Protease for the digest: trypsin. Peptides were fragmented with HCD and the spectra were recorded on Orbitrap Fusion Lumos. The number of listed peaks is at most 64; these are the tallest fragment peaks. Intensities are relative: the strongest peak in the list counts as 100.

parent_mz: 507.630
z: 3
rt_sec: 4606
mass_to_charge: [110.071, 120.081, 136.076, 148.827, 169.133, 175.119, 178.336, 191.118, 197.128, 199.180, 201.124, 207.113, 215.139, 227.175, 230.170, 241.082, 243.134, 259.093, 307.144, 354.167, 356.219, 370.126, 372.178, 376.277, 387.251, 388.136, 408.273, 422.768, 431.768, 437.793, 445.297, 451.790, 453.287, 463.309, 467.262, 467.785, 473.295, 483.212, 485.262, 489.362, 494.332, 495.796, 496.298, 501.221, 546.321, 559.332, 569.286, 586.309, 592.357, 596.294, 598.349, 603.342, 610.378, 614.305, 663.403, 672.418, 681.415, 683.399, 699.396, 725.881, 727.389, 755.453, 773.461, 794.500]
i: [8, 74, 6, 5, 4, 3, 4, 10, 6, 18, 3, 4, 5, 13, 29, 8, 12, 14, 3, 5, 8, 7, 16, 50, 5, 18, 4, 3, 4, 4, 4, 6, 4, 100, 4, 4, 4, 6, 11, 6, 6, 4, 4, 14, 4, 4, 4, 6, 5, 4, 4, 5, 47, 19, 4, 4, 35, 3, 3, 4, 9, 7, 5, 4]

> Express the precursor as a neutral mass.
1519.868 Da, where the mass equals 3 times (m/z − 1.00728).

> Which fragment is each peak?
y2 (463.309); imm. F (120.081); y1 (376.277); y3 (610.378); y4 (681.415); tag ion (230.170); b5 (614.305); int. EEE (388.136); a2 (199.180); int. LEE (372.178); int. LEEE (501.221); int. EE (259.093); b2 (227.175); int. LE (243.134); b4 (485.262); b6 (727.389); int. EE-H2O (241.082); b3 (356.219); int. EEE-H2O (370.126); a5 (586.309); int. LE-CO (215.139); int. LEE-H2O (354.167); y4-H2O (663.403); y5 (794.500); b5-H2O (596.294); y2-H2O (445.297); a6 (699.396)

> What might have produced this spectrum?
LLEEEIIAFSK(tmt) (confident)